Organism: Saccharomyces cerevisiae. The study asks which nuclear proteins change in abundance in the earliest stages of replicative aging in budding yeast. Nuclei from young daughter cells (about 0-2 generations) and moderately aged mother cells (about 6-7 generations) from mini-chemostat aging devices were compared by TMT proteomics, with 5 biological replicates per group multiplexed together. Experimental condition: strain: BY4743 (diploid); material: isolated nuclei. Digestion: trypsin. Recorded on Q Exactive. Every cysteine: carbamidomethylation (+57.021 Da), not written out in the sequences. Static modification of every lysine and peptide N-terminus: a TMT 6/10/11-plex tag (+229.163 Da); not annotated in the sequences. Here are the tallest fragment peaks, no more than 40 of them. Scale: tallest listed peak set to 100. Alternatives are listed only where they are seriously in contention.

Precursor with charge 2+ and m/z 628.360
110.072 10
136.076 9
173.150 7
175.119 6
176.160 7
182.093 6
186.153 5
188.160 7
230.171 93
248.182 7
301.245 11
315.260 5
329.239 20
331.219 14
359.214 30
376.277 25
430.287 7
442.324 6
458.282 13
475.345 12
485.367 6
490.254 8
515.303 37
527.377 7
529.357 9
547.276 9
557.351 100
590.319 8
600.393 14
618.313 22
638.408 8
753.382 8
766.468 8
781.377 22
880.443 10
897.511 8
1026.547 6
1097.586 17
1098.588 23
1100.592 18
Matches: {"EMGAYVK": "high, 99%"}
Modifications: only the fixed ones
Bond coverage: 6 of 6
Protein match: Eukaryotic translation initiation factor 2 subunit alpha (SUI2, P20459)
Protein positions: 29-35
Taxon: Saccharomyces cerevisiae
Identified fragments: 376.28 y1 +K | 475.35 y2 +V | 638.41 y3 +Y | 766.47 y5 +GA | 897.51 y6 +M | 359.21 b1 +E | 490.25 b2 +M | 547.28 b3 +G | 618.31 b4 +A | 781.38 b5 +Y | 880.44 b6 +V | 331.22 a1 | 590.32 a4 | 753.38 a5 | 136.08 imm Y | 230.17 tag ion